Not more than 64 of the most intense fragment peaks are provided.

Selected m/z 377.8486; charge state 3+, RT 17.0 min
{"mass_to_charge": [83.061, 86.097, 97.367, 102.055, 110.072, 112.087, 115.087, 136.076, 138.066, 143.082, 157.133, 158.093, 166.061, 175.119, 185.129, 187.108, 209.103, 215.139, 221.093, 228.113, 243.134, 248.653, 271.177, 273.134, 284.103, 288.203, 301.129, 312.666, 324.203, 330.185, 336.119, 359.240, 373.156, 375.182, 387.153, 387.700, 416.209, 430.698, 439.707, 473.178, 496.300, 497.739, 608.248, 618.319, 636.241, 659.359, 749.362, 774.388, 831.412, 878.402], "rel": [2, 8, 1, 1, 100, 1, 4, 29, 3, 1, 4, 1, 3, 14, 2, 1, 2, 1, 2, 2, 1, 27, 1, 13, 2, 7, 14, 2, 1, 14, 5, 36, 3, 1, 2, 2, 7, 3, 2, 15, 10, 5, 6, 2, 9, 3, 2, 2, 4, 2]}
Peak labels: 175.12 [y1+ +R]; 288.20 [y2+ +L]; 359.24 [y3+ +A]; 496.30 [y4+ +H]; 248.65 [y4++]; 659.36 [y5+ +Y]; 330.19 [y5++]; 774.39 [y6+ +D]; 387.70 [y6++]; 831.41 [y7+ +G]; 416.21 [y7++]; 497.74 [y8++ +Y]; 301.13 [b2+ +HY]; 473.18 [b4+ +GD]; 636.24 [b5+ +Y]; 387.15 [b6++ +H]; 158.09 [y1-NH3+]; 271.18 [y2-NH3+]; 273.13 [a2+]; 608.25 [a5+]; 157.13 [int AL-CO]; 185.13 [int AL]; 209.10 [int HA]; 221.09 [int YG]; 336.12 [int YGD]; 86.10 [imm(L/I)]; 110.07 [imm(H)]; 112.09 [imm(R-NH3)]; 136.08 [imm(Y)]
Likeliest peptide: HYGDYHALR
Match probability: 0.99
Modifications: none | Calculated monoisotopic mass: 1130.5257 Da | Precursor error: -1.6 ppm | Matched intensity: 89% | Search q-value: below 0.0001 | From protein: ABC transporter related protein (Pden_4066, A1B9D8) | Residues: 24-32 | Measured neutral mass: 1130.524 Da | Order not fixed by the main ion series: none

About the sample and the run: Biological source: Paracoccus denitrificans SD1. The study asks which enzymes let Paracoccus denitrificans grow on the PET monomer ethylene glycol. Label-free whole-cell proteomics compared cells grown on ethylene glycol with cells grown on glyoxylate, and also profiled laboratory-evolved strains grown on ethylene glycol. The digesting enzyme was trypsin. Fragmentation by HCD; spectra measured on Orbitrap Exploris 480.